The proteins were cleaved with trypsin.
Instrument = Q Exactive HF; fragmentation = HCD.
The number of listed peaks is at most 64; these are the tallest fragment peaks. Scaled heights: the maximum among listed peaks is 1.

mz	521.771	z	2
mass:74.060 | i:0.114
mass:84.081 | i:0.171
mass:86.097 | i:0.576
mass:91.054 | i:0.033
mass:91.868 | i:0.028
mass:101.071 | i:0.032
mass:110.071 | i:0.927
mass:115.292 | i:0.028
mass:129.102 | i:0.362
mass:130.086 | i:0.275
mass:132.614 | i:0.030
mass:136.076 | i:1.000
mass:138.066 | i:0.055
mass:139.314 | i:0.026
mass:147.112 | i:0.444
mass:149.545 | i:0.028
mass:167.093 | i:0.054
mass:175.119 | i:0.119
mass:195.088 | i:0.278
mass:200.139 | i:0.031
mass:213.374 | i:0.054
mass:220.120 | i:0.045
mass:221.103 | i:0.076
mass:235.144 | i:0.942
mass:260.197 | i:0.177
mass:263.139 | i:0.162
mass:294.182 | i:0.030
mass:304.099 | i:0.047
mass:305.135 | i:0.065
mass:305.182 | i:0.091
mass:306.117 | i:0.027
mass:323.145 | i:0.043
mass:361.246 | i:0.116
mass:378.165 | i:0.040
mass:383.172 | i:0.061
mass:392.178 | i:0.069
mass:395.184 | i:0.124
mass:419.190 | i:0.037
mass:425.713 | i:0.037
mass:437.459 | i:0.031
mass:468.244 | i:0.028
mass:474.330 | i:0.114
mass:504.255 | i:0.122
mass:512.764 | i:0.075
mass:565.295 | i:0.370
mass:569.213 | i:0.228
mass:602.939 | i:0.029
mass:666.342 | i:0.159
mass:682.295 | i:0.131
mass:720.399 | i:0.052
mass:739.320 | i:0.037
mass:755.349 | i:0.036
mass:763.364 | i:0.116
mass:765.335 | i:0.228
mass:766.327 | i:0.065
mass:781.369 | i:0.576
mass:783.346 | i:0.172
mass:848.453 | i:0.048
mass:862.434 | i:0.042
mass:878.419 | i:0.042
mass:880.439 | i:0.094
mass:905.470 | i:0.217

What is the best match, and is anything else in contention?
HGQMDLTIK, 99%

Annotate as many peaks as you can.
74.060 is imm. T, 84.081 is imm. K-17, 86.097 is imm. L/I, 101.071 is imm. Q, 110.071 is imm. H, 129.102 is y1-18, 130.086 is y1-17, 147.112 is y1, 167.093 is a2, 195.088 is b2, 260.197 is y2, 305.135 is b3-18, 306.117 is b3-17, 323.145 is b3, 361.246 is y3, 383.172 is b7-18^2+, 392.178 is b7^2+, 474.330 is y4, 512.764 is prec-18^2+, 569.213 is b5, 682.295 is b6, 720.399 is y6, 755.349 is a7, 765.335 is b7-18, 766.327 is b7-17, 783.346 is b7, 848.453 is y7, 878.419 is b8-18, 905.470 is y8
Probable second peptide in the scan: YVDTPYGTK, 2+, precursor 522.26. Ions: 263.139 is b2, 305.182 is y3, 378.165 is b3, 468.244 is y4, 565.295 is y5, 666.342 is y6, 781.369 is y7, 880.439 is y8